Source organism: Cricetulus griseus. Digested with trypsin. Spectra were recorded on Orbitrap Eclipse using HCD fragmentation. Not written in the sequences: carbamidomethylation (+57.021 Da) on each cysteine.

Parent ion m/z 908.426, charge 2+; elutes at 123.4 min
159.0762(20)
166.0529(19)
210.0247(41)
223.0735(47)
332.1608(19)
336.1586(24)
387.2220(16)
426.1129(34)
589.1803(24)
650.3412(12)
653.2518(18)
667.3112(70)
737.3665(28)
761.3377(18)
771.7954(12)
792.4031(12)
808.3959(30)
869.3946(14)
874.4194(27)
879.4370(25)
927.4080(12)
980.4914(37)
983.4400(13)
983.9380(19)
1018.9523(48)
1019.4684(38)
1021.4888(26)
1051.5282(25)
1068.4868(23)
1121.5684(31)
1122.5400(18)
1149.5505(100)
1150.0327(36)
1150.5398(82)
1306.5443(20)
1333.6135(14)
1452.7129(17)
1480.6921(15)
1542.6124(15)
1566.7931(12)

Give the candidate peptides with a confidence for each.
FRCPEALFQPSFLGM[+15.9949] (confidence 99%)

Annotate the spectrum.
{"166.0529": "y1", "223.0735": "y2", "336.1586": "y3", "667.3112": "y6", "761.3377": "b6", "874.4194": "b7", "1021.4888": "b8", "1149.5505": "b9", "1480.6921": "b12", "159.0762": "y2-CH4SO", "1452.7129": "a12", "332.1608": "int(PSF)"}

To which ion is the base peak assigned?
The signal at m/z 1149.5505 is annotated b9: the first 9 residues (FRCPEALFQ), charge 1+.

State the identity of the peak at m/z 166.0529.
The signal at m/z 166.0529 corresponds to y1, namely the last residue (M), charge 1+.

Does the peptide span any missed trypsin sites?
Uncut after R2; total 1.

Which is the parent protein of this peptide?
Actin, cytoplasmic 1 (ACTB, P48975), residues 255 to 269; number of other genes with the same peptide: 3.